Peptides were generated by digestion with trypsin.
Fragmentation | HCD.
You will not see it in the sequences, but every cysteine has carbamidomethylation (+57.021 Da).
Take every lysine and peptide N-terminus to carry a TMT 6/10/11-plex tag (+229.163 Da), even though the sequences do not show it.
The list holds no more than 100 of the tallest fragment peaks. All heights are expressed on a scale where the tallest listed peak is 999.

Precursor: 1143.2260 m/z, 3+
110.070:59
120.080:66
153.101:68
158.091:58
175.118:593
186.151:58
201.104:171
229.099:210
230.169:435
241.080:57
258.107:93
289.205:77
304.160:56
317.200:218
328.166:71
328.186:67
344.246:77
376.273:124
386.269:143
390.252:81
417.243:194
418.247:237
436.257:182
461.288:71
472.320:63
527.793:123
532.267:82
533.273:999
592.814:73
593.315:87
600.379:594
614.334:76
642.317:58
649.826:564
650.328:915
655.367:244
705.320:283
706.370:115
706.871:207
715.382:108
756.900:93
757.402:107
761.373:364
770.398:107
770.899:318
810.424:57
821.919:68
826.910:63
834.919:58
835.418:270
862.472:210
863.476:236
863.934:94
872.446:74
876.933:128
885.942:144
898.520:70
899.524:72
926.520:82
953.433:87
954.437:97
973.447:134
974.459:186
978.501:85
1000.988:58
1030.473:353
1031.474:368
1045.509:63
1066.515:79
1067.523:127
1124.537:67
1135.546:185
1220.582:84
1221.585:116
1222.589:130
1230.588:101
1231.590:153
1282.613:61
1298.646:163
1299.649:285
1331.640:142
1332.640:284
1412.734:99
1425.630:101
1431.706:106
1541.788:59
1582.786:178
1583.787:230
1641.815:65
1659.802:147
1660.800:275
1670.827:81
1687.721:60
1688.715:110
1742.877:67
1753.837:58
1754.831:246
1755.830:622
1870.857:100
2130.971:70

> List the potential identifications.
RPGDTAVQEDLQETPMVTSLGPDTQDLER - secure

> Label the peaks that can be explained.
y1: 175.12
b10^2: 649.83
intact tag: 230.17
y9 isotope: 1031.47
y6: 761.37
y9: 1030.47
b4: 655.37
y3: 417.24
b10: 1298.65
y11 isotope: 1231.59
b1: 386.27
y12: 1331.64
y8: 973.45
b14-17^2: 876.93
b8^2: 527.79
b11^2: 706.37
b12^2: 770.40
y11: 1230.59
y17-18: 1870.86
b7: 926.52
y4: 532.27
a7 isotope: 899.52
int PMV: 328.17
a7: 898.52
b4^2: 328.19
y5-18: 642.32
b13^2: 834.92
y1-17: 158.09
b6-17: 810.42
y2: 304.16